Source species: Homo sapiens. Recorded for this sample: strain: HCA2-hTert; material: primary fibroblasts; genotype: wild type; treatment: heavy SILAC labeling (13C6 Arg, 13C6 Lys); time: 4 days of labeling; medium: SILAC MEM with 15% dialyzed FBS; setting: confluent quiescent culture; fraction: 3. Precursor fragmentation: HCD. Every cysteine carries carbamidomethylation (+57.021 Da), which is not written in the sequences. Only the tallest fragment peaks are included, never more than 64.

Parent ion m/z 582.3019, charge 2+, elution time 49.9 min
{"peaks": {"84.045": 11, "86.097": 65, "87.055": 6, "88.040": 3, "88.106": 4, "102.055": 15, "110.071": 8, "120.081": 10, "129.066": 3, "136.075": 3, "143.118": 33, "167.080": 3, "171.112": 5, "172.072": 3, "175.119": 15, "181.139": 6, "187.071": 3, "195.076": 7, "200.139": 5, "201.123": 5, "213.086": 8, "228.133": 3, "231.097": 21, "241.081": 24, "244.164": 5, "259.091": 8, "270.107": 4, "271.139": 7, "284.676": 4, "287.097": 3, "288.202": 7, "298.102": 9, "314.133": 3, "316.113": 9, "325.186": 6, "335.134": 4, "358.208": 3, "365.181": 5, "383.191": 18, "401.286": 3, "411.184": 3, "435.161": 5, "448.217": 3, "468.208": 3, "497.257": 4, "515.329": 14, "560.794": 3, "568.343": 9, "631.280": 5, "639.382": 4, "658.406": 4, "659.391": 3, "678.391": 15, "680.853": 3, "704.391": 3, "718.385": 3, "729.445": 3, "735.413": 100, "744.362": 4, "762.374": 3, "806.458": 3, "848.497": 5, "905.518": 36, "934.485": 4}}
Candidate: EEGIGYNIIR
Estimated probability: 90%
Monoisotopic mass: 1162.5982 Da | Precursor error: -7.7 ppm | Explained intensity: 71% | Protein: Lysosomal acid glucosylceramidase (GBA1, P04062) | Location: 150-159 | Precursor neutral mass: 1162.589 Da | Order not fixed by the main ion series: none
Fragment annotation: imm. E-H2O (84.045), imm. L/I (86.097), imm. N (87.055), a1 (102.055), imm. Y (136.075), int GI-CO (143.118), int GI (171.112), y1 (175.119), int EG (187.071), int NI-CO (200.139), int NI (228.133), a2 (231.097), b2-H2O (241.081), b2 (259.091), y2 (288.202), b3-H2O (298.102), b3 (316.113), int GYN (335.134), y3 (401.286), b4-H2O (411.184), int IGYN (448.217), b5-H2O (468.208), y4 (515.329), y5 (678.391), y6-NH3 (718.385), y6 (735.413), y7 (848.497), y8 (905.518)